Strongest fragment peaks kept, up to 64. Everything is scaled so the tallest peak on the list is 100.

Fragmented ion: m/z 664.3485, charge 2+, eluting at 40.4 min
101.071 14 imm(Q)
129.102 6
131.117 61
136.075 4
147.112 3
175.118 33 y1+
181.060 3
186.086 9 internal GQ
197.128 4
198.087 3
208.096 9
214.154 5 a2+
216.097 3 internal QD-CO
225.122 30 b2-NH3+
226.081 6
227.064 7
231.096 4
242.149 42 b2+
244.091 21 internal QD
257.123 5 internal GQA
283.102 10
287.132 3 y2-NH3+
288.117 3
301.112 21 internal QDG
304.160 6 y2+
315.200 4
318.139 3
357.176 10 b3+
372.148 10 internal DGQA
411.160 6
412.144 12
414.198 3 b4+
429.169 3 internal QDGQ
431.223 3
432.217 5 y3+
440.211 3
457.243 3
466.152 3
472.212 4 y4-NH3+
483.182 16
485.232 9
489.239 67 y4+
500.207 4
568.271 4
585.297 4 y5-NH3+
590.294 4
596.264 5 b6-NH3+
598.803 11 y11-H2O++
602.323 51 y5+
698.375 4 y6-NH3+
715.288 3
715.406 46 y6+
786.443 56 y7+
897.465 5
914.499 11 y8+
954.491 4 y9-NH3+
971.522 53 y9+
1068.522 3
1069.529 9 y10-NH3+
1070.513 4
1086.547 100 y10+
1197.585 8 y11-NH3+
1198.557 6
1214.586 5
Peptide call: IQDGQALLGQER
Estimated probability: 0.99
Not ruled out: none found
Modifications: none | Formula: C55H94N18O20 | Calculated mass: 1326.6892 Da | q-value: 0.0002 | From protein: YhdP central domain-containing protein (NITMOv2_3250, A0A0K2GFA7) | Location: 380-391 | Measured neutral mass: 1326.682 Da | Stretches of unproven order: I1-Q2

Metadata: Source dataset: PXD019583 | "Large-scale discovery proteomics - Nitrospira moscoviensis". Sample organism: Nitrospira moscoviensis. Sample details: run type: fraction series; strain: M-1; genome: NZ_CP011801.1; material: cells; medium: NOB mineral salts medium with nitrite; setting: membrane bioreactor, steady state; extract: soluble protein fraction, high pH reversed-phase fractionated; fraction: high pH fraction 2. Proteins were subjected to digestion with trypsin. Tandem mass spectra were obtained on Q Exactive.